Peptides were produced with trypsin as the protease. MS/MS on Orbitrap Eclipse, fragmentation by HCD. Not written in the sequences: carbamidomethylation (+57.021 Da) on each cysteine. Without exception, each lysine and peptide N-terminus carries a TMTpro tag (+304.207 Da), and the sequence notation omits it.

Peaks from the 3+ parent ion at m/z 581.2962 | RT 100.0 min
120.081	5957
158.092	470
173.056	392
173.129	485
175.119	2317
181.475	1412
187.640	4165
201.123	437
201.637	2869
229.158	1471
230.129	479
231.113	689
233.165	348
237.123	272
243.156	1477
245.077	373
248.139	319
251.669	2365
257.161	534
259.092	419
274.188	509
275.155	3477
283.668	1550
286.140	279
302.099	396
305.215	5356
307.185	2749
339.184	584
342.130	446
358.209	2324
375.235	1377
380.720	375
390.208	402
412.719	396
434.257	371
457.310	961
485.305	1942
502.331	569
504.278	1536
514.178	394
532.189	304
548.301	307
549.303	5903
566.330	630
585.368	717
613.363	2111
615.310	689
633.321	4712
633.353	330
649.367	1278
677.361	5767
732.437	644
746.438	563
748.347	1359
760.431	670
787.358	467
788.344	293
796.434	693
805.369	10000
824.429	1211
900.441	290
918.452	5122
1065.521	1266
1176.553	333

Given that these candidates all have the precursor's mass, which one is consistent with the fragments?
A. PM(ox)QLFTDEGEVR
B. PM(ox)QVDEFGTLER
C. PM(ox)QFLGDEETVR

Candidate C. Tally of matched b and y ions: 6 for A, 4 for B and 12 for C.

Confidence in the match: fairly confident, 90%
Competing matches: P(ox)MQFLGDEETVR [doubtful, 5%]
Identified fragments, assuming the first: 120.081 immonium F | 158.092 y1-NH3+ | 173.056 internal GD | 173.129 internal TV-CO | 175.119 y1+ | 201.123 internal TV | 245.077 internal DE | 257.161 y2-NH3+ | 259.092 internal EE | 274.188 y2+ | 286.140 internal LGD | 302.099 internal GDE | 305.215 intact tag | 358.209 y3-NH3+ | 375.235 y3+ | 485.305 b2-CH4SO+ | 504.278 y4+ | 549.303 b2+ | 613.363 b3-CH4SO+ | 615.310 y5-H2O+ | 633.321 y5+ | 649.367 a3+ | 677.361 b3+ | 748.347 y6+ | 760.431 b4-CH4SO+ | 787.358 y7-H2O+ | 788.344 y7-NH3+ | 796.434 a4+ | 805.369 y7+ | 824.429 b4+ | 900.441 y8-H2O+ | 918.452 y8+ | 1065.521 y9+ | 1176.553 y10-NH3+